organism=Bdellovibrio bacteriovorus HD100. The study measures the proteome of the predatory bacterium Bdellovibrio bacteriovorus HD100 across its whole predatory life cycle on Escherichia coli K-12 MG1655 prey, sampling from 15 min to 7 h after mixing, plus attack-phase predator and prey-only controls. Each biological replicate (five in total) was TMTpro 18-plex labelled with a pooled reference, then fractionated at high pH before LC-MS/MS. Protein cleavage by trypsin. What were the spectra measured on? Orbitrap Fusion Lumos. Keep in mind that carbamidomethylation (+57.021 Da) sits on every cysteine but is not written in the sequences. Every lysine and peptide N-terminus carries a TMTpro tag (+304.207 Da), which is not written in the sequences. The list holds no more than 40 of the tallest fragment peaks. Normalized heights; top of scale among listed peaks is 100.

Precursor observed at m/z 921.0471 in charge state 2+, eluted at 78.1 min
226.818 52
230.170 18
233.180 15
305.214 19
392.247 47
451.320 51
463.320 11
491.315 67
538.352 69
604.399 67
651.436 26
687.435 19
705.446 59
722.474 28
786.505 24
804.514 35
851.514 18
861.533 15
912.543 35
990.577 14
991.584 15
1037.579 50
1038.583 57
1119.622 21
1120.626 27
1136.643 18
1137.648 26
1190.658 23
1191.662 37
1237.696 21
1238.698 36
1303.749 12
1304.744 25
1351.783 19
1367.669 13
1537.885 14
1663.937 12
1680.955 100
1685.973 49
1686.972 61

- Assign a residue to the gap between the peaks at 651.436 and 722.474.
  The gap equals 71.038 and corresponds to alanine (A), which has a residue mass of 71.037.

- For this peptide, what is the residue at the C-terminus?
  Lysine [K].

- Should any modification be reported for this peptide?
  Modifications to report: none.

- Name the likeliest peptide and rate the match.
  1. SVLTVGEEALSK 99%

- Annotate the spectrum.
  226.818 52 ?
230.170 18 ?
233.180 15 ?
305.214 19 cleaved tag
392.247 47 b1
451.320 51 y1
463.320 11 a2
491.315 67 b2
538.352 69 y2
604.399 67 b3
651.436 26 y3
687.435 19 b4-18
705.446 59 b4
722.474 28 y4
786.505 24 b5-18
804.514 35 b5
851.514 18 y5
861.533 15 b6
912.543 35 p-17^2
990.577 14 b7
991.584 15 b7+i
1037.579 50 y7
1038.583 57 y7+i
1119.622 21 b8
1120.626 27 b8+i
1136.643 18 y8
1137.648 26 ?
1190.658 23 b9
1191.662 37 ?
1237.696 21 y9
1238.698 36 ?
1303.749 12 b10
1304.744 25 ?
1351.783 19 ?
1367.669 13 ?
1537.885 14 ?
1663.937 12 ?
1680.955 100 ?
1685.973 49 ?
1686.972 61 ?

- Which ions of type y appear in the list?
  y1, y2, y3, y4, y5, y7, y8 and y9.

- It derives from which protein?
  Type 2 DNA topoisomerase 6 subunit B (top6B, Q6MJB6), residues 315 to 326.

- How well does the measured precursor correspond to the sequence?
  Referenced to the computed m/z of 921.0474, the error is -0.3 ppm.

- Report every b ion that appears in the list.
  b1, b2, b3, b4, b5, b6, b7, b8, b9 and b10.